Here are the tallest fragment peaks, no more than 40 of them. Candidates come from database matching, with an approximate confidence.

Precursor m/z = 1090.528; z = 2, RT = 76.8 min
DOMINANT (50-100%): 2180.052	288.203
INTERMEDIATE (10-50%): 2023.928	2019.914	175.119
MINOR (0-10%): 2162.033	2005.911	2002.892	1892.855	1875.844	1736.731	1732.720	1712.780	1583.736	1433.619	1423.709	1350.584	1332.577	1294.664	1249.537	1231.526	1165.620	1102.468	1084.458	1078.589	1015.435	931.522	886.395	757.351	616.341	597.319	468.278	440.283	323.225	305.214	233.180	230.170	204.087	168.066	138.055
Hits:
1) (+304.21)-YEC(+57.02)EESFTTLNVDIR (confidence 99%)
Modifications: a TMTpro tag on the N-terminus and carbamidomethylation on C3; Theoretical neutral mass: 2179.0428 Da; Explained intensity: 71%; Bonds covered: 11 of 14; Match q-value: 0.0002; Order not fixed by the main ion series: T9-L10, N11-D13
Fragment ions:
y1	175.119
y2	288.203
tag ion	305.214
a1	440.283
b1	468.278
b2	597.319
y5	616.341
b3	757.351
b4	886.395
y8	931.522
b5	1015.435
y9	1078.589
b6-H2O	1084.458
b6	1102.468
y10	1165.620
b7-H2O	1231.526
b7	1249.537
y11	1294.664
b8-H2O	1332.577
b8	1350.584
y12	1423.709
b9-H2O	1433.619
y13	1583.736
y14	1712.780
b13-NH3	1875.844
b13	1892.855
precursor	2180.052

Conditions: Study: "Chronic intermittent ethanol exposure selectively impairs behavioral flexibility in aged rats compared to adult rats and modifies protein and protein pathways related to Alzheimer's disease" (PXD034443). organism=Rattus norvegicus. The sample: material: hippocampus; time: aged (70 weeks old at start); tmt mix: ethanol gavage and water gavage rats; fraction: 14. The proteins had been digested by trypsin. Acquisition was done on Q Exactive HF.